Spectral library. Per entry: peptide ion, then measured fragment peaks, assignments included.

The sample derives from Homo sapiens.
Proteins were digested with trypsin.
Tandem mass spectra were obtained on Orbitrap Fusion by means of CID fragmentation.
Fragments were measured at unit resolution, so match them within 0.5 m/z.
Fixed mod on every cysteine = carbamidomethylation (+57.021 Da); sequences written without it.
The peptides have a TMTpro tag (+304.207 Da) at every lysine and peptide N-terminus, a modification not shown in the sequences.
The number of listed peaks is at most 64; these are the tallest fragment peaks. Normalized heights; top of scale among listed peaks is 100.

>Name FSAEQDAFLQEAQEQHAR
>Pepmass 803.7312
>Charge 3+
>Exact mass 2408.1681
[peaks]
	370.15/4
	383.20/6 y3
	451.23/4
	482.70/5
	491.79/8 b6²⁺
	511.30/8
	518.42/5
	527.38/22 b7²⁺
	539.51/3
	540.51/4
	592.04/6
	601.03/5
	605.34/4 y10²⁺
	610.32/8 b3
	640.20/10 y5
	678.96/5 y11²⁺
	721.71/3
	739.36/11 b4
	743.49/3
	756.48/3
	768.40/100 y6
	769.65/4
	770.62/6
	771.79/8 y13²⁺
	772.57/6
	776.73/6
	781.65/3
	784.25/4
	785.52/8
	786.18/12 b11²⁺
	787.26/5
	788.58/4
	790.71/4
	792.03/5
	792.98/5
	794.64/13
	839.36/11 y7
	840.40/4 y7 13C
	867.41/5 b5
	874.20/4
	915.51/4
	950.33/4
	968.47/14 y8
	969.51/4 y8 13C
	982.45/5 b6
	1053.49/11 b7
	1054.70/6
	1079.54/5
	1082.62/4 b16²⁺
	1096.52/13 y9
	1097.52/6 y9 13C
	1117.83/4
	1118.63/11
	1125.69/8
	1127.70/5
	1200.63/10 b8
	1201.62/4 b8 13C
	1209.66/7 y10
	1210.60/3 y10 13C
	1313.65/7 b9
	1314.75/4 b9 13C
	1449.84/4
	1450.75/4
	1451.76/5
Match confidence: 0.99

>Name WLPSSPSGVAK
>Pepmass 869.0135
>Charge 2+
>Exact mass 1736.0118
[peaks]
	451.30/15 y1
	463.42/9 a1
	491.30/35 b1
	522.34/16 y2
	604.43/70 b2
	605.33/12 b2 13C
	743.62/7
	777.03/41
	778.00/7
	780.01/8
	788.48/11 b4
	807.52/9
	810.05/42
	811.65/7
	813.58/8
	814.61/8
	815.56/9
	819.62/9
	824.67/12
	827.56/10
	828.30/11
	829.33/8
	831.46/7
	833.23/19
	834.37/8
	835.50/10
	836.35/7
	839.13/23
	840.25/7
	841.45/11
	842.55/14
	847.14/15
	848.10/11
	849.09/9
	850.44/12
	851.37/24
	852.59/12
	853.29/8
	853.91/7
	855.52/14
	856.50/19
	857.45/32 b5-H2O
	858.36/12 b5-H2O 13C
	859.79/35 prec-H2O²⁺
	862.59/11 y6
	914.39/14
	949.63/8 y7
	954.22/10
	976.48/8
	1105.90/8
	1106.91/7
	1132.78/8
	1133.73/100 y9
	1134.79/29 y9 13C
	1215.75/12 b9
	1216.81/8 b9 13C
	1246.84/27 y10
	1286.75/10 b10
	1577.97/8
	1578.96/12
	1579.98/9
	1581.01/19
	1581.97/15
	1582.97/11
Match confidence: 0.99

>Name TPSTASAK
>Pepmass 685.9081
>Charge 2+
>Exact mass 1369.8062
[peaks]
	230.15/6
	305.23/5
	362.25/13
	378.23/10 a1
	388.25/4
	405.38/3
	406.25/53 b1
	451.41/13 y1
	473.20/3
	522.44/10 y2
	523.68/4
	582.33/4
	583.48/7
	590.25/5
	592.74/5
	609.51/16 y3
	610.40/4 y3 13C
	632.36/5
	645.46/3
	651.29/6
	652.27/6
	653.99/4
	655.03/8
	656.30/4
	658.43/9
	660.43/3
	663.79/18
	664.52/10
	665.35/4
	667.59/22
	668.44/26
	669.29/9
	670.53/6
	671.31/6
	672.53/5
	674.53/4
	675.52/5
	677.09/61 prec-H2O²⁺
	679.51/6
	680.36/4
	744.39/6
	762.52/8 b5
	781.50/6 y5
	849.52/9 b6
	850.50/4
	862.26/6
	920.51/7 b7
	921.52/3 b7 13C
	948.70/3 y7-NH3
	949.61/3
	950.71/4
	964.78/4
	965.62/100 y7
	966.63/31 y7 13C
	1139.71/5
	1141.68/6
	1210.81/3
	1211.79/20
	1212.82/18
	1213.77/14
	1214.77/31
	1215.76/22
	1216.77/37
	1217.81/8
Match confidence: 0.99